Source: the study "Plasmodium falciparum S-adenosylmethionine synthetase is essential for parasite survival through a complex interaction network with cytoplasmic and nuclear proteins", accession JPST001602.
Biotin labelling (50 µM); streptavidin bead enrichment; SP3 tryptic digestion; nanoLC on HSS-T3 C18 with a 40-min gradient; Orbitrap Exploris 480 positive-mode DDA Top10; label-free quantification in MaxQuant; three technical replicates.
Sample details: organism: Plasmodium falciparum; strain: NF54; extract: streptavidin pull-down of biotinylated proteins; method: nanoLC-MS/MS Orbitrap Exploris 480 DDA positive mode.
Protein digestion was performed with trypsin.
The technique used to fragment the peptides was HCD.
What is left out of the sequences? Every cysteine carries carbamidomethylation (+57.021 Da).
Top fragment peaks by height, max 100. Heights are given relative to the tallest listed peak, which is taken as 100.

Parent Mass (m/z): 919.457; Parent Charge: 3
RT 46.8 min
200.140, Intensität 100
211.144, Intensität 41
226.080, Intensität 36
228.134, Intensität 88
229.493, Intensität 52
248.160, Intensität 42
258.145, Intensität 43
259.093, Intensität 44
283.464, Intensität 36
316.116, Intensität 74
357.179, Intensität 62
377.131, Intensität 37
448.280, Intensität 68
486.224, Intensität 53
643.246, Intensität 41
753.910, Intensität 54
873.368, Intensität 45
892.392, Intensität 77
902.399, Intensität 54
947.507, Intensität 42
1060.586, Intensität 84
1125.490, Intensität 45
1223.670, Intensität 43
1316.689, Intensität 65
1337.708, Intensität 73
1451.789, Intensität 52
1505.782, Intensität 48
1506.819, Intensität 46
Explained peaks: 248.160 (y2 +TK) | 448.280 (y4 +SI) | 947.507 (y8) | 1060.586 (y9 +L) | 1223.670 (y10 +Y) | 1337.708 (y11 +N) | 228.134 (b2 +NL) | 357.179 (b3 +E) | 486.224 (b4 +E) | 1125.490 (b10-H2O) | 200.140 (a2) | 259.093 (internal-EE)
Likeliest peptide: NLEEIEEANTYINYLEEQLSITK 90%
Theoretical neutral mass: 2755.3440 Da | Intensity explained: 48% | Cleavages seen: 9 of 22 | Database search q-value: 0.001